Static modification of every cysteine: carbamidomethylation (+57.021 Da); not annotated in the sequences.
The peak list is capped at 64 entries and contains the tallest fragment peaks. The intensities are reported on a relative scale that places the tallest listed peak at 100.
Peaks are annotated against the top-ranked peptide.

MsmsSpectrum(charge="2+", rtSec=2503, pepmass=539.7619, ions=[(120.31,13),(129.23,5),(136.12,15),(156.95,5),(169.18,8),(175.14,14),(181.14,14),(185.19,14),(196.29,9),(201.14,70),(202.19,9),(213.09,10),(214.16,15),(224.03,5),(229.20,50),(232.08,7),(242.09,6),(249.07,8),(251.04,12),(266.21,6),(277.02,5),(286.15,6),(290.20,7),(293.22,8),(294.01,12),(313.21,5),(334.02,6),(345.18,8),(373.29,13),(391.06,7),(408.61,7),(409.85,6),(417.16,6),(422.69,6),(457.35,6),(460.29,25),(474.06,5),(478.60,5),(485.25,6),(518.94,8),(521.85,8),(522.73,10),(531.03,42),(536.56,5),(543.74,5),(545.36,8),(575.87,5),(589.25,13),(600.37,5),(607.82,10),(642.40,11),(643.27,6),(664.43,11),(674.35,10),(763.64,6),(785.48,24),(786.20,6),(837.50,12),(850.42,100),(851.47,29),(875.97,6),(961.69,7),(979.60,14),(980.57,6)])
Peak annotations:
mz,ion
175.14,y1
290.20,y2
460.29,y4
589.25,y5
850.42,y8
979.60,y9
229.20,b2
286.15,b3
201.14,a2
531.03,precursor-18^2
851.47,y8 isotope
980.57,y9 isotope
Leading candidate: VEGGFEGLDR (confidence 99%)
Mods: none
Calculated mass: 1077.5091 Da
Error: +0.1 ppm
Backbone bonds with an ion: 7 of 9
Taxon: Methylorubrum extorquens
Stretches of unproven order: G4-F5, G7-L8

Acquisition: This one is from Methylorubrum extorquens PA1. Sample details: strain: PA1; material: bacterial cells; setting: in planta (Arabidopsis thaliana phyllosphere). Protease used: trypsin. Which instrument and fragmentation? Orbitrap Fusion and HCD. Fragment tolerance: 0.5 m/z.